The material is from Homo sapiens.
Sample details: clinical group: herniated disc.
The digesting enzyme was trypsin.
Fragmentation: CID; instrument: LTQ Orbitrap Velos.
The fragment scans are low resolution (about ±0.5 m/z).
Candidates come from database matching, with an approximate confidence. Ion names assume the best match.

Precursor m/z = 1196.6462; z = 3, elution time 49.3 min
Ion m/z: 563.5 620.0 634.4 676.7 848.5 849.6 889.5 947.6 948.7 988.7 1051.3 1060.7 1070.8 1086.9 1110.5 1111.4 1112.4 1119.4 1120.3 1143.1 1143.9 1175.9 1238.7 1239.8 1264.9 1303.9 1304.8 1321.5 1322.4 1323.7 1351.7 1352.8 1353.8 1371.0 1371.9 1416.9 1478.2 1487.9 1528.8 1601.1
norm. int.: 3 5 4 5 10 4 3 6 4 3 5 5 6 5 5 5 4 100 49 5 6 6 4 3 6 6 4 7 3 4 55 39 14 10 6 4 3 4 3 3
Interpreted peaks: 634.4 -> y5, 848.5 -> y7 +TL, 947.6 -> y8 +V, 1060.7 -> y9 +L, 1416.9 -> y12 +LNE, 1487.9 -> y13 +A, 1601.1 -> y14 +L, 1119.4 -> y20++, 1175.9 -> y21++ +L, 889.5 -> b8, 563.5 -> b10++ +VH, 1238.7 -> b11 +L, 620.0 -> b11++, 1351.7 -> b12 +L, 1264.9 -> b23++, 1371.0 -> b25++ +LV, 1323.7 -> a12, 849.6 -> y7 M+1, 948.7 -> y8 M+1, 1239.8 -> b11 M+1, 1352.8 -> b12 M+1
Top candidate: SGNTFRPEVHLLPPPSEELALNELVTLTC[Propionamide]LAR - 0.35
Neutral mass: 3586.917 Da